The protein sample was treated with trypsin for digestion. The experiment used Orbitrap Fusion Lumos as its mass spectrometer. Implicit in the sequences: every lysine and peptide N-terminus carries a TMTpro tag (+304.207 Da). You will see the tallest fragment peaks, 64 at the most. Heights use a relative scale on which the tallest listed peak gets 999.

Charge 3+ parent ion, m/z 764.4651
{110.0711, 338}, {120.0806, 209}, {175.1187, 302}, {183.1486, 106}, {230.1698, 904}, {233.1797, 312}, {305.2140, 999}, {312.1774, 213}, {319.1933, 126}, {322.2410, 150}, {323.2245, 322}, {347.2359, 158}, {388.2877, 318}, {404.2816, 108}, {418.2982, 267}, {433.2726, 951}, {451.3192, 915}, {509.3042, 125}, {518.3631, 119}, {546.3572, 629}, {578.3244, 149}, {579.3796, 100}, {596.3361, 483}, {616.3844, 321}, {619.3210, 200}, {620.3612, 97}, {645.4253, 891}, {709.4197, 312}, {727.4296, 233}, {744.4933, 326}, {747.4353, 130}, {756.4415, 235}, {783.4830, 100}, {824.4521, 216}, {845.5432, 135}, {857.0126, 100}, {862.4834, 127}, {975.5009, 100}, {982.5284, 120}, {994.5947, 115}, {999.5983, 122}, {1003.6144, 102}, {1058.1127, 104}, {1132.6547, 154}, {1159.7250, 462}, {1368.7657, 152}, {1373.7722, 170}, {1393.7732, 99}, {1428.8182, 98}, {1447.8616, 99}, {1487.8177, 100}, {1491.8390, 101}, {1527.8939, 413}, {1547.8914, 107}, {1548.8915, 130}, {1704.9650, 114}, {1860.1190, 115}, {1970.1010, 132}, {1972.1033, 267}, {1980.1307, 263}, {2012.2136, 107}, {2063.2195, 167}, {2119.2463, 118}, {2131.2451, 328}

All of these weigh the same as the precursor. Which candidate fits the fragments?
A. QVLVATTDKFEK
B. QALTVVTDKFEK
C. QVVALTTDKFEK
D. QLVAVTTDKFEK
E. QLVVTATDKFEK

QLVVTATDKFEK, candidate E. b and y ions that find a matching peak: 8 for A, 5 for B, 5 for C, 7 for D and 10 for E.

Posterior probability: 99%
Identified fragments:
y1: 451.32
y3: 727.43
y4: 1159.73
y8: 1547.89
b1: 433.27
b2: 546.36
b3: 645.43
b4: 744.49
b5: 845.54
b8: 1132.65
y3-H2O: 709.42
a2: 518.36
internal-DKFE: 824.45
immonium F: 120.08
cleaved tag: 305.21
y8 iso1: 1548.89